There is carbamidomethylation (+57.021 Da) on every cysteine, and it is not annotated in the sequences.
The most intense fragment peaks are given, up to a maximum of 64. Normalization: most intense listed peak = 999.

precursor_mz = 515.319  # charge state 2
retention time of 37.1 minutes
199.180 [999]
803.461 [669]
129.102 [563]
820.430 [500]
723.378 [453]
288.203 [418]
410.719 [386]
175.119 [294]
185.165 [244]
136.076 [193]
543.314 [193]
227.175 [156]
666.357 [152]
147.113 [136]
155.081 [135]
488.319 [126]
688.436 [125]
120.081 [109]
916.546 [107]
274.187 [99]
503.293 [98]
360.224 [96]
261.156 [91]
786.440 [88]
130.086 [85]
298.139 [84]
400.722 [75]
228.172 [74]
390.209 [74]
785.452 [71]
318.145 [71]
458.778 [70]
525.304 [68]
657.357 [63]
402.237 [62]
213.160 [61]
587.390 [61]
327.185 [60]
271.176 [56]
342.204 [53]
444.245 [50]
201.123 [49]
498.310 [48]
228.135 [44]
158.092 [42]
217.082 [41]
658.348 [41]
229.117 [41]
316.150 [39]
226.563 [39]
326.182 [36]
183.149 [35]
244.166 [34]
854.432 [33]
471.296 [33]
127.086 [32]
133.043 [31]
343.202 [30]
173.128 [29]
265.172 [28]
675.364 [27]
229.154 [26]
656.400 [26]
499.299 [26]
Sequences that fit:
  LIDTVKVNK	99%
Formula: C46H84N12O14
Calculated monoisotopic mass: 1028.6230 Da
From protein: Flavoprotein (Ferpe_0664, H9UB99)
Measured neutral mass: 1028.623 Da
Specificity: one end was not made by the enzyme
Marked peaks: 199.180 a2; 803.461 y7; 129.102 y1-H2O; 227.175 b2; 147.113 y1; 488.319 y4; 688.436 y6; 916.546 y8; 360.224 y3; 261.156 y2; 786.440 y7-NH3; 130.086 y1-NH3; 298.139 internal-DTV-H2O; 785.452 y7-H2O; 458.778 y8(2+); 402.237 y7(2+); 587.390 y5; 342.204 b3; 444.245 internal-DTVK; 316.150 internal-DTV; 471.296 y4-NH3

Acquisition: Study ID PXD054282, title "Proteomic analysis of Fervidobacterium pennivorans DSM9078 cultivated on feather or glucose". Sample from Fervidobacterium pennivorans DSM 9078. Recorded for this sample: strain: DSM 9078; genome: CP003260. Digestion was done with trypsin. For these measurements the instrument was Orbitrap Exploris 480.